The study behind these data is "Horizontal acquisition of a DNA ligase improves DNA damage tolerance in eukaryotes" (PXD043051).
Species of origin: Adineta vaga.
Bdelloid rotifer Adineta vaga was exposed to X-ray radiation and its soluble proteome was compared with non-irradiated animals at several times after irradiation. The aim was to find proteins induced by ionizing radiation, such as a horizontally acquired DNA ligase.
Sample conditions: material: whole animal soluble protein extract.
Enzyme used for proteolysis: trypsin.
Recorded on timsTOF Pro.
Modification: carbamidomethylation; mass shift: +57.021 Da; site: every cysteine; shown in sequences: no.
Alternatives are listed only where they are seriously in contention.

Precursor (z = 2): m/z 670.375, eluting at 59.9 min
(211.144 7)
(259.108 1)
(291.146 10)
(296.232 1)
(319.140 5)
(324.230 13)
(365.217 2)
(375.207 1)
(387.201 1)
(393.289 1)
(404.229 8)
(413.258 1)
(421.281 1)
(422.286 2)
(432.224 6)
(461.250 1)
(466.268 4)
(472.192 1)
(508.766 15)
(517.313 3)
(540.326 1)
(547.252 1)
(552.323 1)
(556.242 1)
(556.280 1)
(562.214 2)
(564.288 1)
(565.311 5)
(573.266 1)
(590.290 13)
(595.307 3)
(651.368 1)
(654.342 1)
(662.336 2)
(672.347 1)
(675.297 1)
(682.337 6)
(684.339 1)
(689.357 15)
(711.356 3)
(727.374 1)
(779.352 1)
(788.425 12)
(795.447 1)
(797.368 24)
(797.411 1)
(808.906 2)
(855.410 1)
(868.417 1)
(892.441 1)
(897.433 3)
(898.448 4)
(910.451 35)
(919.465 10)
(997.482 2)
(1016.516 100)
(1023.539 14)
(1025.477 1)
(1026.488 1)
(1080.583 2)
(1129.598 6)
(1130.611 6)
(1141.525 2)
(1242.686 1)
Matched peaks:
m/z 1016.516: y9
m/z 508.766: y9 2+
m/z 689.357: y6
m/z 324.230: b3
m/z 590.290: y5
m/z 788.425: y7
m/z 919.465: y8
m/z 211.144: b2
m/z 1130.611: y10 isotope
m/z 1129.598: y10
m/z 565.311: y10 2+
m/z 461.250: y4
m/z 1242.686: y11
m/z 552.323: b5
m/z 421.281: b4
m/z 393.289: a4
m/z 684.339: int. PMVVEQ
m/z 556.280: int. PMVVE
m/z 296.232: a3
m/z 573.266: y5-NH3
Interpretation: PLIPMVVEQTGR 99%
Modifications: none; Explained intensity: 56%; Bond coverage: 8 of 11; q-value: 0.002